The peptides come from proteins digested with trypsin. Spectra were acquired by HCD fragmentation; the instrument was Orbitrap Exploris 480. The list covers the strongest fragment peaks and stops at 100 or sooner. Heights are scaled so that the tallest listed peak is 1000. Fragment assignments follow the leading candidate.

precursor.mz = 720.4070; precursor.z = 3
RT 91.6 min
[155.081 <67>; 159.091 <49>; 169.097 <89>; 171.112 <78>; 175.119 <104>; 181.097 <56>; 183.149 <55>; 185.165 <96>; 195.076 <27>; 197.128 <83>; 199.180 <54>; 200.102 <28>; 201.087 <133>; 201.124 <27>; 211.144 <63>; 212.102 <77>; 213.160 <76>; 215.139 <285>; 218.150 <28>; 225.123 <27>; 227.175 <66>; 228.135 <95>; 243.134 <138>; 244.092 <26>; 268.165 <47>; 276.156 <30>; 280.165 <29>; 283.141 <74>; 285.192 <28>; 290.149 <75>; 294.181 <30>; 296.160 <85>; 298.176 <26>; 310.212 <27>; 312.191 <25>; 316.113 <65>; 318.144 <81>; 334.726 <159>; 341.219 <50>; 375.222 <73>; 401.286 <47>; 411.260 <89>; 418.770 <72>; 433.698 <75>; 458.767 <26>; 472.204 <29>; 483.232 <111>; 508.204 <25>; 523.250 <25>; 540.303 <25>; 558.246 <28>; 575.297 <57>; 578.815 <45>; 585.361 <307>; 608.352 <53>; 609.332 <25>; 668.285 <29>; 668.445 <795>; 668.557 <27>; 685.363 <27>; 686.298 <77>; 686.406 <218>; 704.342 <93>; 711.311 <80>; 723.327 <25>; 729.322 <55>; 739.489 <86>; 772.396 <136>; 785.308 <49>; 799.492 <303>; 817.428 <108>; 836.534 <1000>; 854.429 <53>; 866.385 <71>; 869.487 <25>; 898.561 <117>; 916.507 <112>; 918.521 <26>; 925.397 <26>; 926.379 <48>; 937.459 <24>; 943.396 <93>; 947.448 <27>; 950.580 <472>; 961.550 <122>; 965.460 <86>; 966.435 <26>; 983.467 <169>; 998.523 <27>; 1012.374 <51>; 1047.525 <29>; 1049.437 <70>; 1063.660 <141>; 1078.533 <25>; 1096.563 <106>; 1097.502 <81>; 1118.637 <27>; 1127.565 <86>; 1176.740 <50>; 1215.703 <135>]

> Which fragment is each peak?
y1: 175.119
y3: 401.286
y6: 668.445
y6^2+: 334.726
y7: 739.489
y8: 836.534
y8^2+: 418.770
y9: 950.580
y10: 1063.660
y11: 1176.740
b2: 243.134
b5: 558.246
b6: 686.298
b9: 983.467
b2-H2O: 225.123
b3-H2O: 296.160
b6-H2O: 668.285
b8-H2O: 866.385
b9-H2O: 965.460
b9-NH3: 966.435
b10-H2O: 1078.533
a2: 215.139
int. PA: 169.097
int. AV: 171.112
int. VL-CO: 185.165
int. LI-CO: 199.180
int. AE: 201.087
int. TV: 201.124
int. NP: 212.102
int. VL: 213.160
int. LI: 227.175
int. IN: 228.135
int. DQ: 244.092
int. PAV: 268.165
int. PTV-H2O: 280.165
int. NPA: 283.141
int. PTV: 298.176
int. AED: 316.113
int. LIN: 341.219
int. PTVL: 411.260

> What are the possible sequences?
EIAEDQPTVLINPAPAVLLR
Confidence: 99%
Lower-ranked matches: -

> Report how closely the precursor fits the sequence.
The error is -0.3 ppm relative to the theoretical m/z of 720.4072.

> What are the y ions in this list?
y1, y3, y6, y7, y8, y9, y10 and y11.